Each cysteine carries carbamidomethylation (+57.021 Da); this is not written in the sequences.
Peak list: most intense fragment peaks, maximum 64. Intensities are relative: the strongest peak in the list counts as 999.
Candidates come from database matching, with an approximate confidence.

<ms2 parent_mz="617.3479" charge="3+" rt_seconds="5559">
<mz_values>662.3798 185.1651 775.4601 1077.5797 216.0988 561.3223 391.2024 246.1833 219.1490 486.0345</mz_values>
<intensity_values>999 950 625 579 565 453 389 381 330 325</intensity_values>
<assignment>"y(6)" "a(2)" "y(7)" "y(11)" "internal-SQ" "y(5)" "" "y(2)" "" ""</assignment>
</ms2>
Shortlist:
  LVSQVFVGGSTLTDTVVK (90%)
PTMs: none
Chemical formula: C83H140N20O27
Calculated monoisotopic mass: 1849.0197 Da
Precursor mass error: +1.2 ppm
Matched intensity: 81%
Protein's organism: Hypsibius exemplaris

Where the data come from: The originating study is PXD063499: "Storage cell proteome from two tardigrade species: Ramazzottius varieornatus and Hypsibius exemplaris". Species listed for the study: Ramazzottius varieornatus and Hypsibius exemplaris. Storage cells from 100 starved adults per replicate isolated in HBSS, filtered (35 µm), processed with iST kit (lysis, trypsin digestion); nanoLC C18 120 min gradient, Orbitrap Exploris 480 with FAIMS (CV -45/-60), DDA HCD. The digestion used trypsin. Mass spectrometer Orbitrap Exploris 480, fragmentation HCD.